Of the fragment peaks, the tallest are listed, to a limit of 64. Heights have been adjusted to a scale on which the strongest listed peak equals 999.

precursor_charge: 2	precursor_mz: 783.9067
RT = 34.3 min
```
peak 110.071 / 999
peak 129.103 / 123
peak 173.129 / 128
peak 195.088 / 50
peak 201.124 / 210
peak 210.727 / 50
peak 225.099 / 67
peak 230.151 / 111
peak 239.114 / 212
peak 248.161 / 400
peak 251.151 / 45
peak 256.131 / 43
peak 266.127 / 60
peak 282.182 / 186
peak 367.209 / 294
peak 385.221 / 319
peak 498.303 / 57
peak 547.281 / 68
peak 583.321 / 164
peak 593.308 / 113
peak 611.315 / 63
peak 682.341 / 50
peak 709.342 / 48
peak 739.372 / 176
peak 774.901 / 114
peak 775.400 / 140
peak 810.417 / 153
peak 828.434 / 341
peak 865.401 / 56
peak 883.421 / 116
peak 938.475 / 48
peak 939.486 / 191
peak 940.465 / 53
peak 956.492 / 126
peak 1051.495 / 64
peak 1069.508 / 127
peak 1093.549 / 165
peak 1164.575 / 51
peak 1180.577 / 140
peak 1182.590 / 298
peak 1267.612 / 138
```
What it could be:
* LSVSSHQGSWLHTK	0.99
Matched intensity: 92%
Measured neutral mass: 1565.799 Da
Order taken from the database: L1-S2, G8-S9, T13-K14
Ions assigned: 110.071 [Imm-H]; 129.103 [y1-18]; 173.129 [a2]; 201.124 [b2]; 225.099 [internal-SH]; 230.151 [y2-18]; 239.114 [internal-HT]; 248.161 [y2]; 251.151 [internal-LH]; 266.127 [internal-HQ]; 282.182 [b3-18]; 367.209 [y3-18]; 385.221 [y3]; 498.303 [y4]; 547.281 [y9^2]; 583.321 [a6]; 593.308 [b6-18]; 611.315 [b6]; 739.372 [b7]; 774.901 [precursor-18^2]; 775.400 [precursor-17^2]; 810.417 [y7-18]; 828.434 [y7]; 865.401 [b9-18]; 883.421 [b9]; 938.475 [y8-18]; 956.492 [y8]; 1051.495 [b10-18]; 1069.508 [b10]; 1093.549 [y9]; 1164.575 [b11-18]; 1180.577 [y10]; 1182.590 [b11]; 1267.612 [y11]

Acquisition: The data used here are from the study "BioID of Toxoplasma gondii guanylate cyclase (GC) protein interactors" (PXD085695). The sample material stems from Toxoplasma gondii RH. Sample details: strain: RH; material: tachyzoites (purified from human foreskin fibroblasts); treatment: biotin 160 µM; time: 18 h; medium: D10 medium on human foreskin fibroblasts; extract: streptavidin pull-down of biotinylated proteins, on-bead trypsin digest. Proteins were cut into peptides with trypsin. MS instrument: Q Exactive.